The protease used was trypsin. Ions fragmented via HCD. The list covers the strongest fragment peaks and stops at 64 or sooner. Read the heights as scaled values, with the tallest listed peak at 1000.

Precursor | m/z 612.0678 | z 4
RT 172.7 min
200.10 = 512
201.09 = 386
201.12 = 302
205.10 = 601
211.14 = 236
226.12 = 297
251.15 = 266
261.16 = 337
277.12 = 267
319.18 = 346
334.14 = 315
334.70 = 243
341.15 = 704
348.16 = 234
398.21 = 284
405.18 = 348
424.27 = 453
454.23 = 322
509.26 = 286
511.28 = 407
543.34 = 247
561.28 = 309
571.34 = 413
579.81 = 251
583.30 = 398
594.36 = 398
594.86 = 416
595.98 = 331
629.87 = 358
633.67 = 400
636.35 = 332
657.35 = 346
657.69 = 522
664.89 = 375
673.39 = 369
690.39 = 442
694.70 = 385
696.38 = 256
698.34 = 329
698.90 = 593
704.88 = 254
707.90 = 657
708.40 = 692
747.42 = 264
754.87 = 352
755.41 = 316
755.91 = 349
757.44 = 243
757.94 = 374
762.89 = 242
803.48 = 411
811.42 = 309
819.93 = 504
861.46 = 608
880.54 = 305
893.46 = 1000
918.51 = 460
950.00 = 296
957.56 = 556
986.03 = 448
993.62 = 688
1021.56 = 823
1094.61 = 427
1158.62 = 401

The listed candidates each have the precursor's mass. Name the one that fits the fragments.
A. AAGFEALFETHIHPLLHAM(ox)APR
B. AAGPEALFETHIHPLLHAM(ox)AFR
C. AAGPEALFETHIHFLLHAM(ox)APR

Selected: A, AAGFEALFETHIHPLLHAM(ox)APR.

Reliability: 99%
Marked peaks:
893.46 → y15++
1021.56 → y9+
861.46 → y15-CH4SO++
957.56 → y9-CH4SO+
657.69 → y17+++ isotope
200.10 → b3+
819.93 → y14++
511.28 → y9++
1158.62 → y10+
633.67 → y16+++
755.91 → y13++ isotope
405.18 → internal AGFE
657.35 → y17+++
636.35 → y11++
595.98 → y15+++
698.34 → y6+
755.41 → y13++
334.14 → internal GFE
811.42 → y7+
561.28 → y5+
950.00 → y16++
747.42 → y7-CH4SO+
696.38 → y12-NH3++
704.88 → y12++
579.81 → y10++
348.16 → internal FEA
Likely co-fragmented peptide: RIPGFPIVLHGASSVPQDLVQM(ox)INAHGGK (5+, m/z 611.73): y3+ 261.16, y4+ 398.21, b4+ 424.27, b5+ 571.34, y6+ 583.30, b8+ 880.54, b9+ 993.62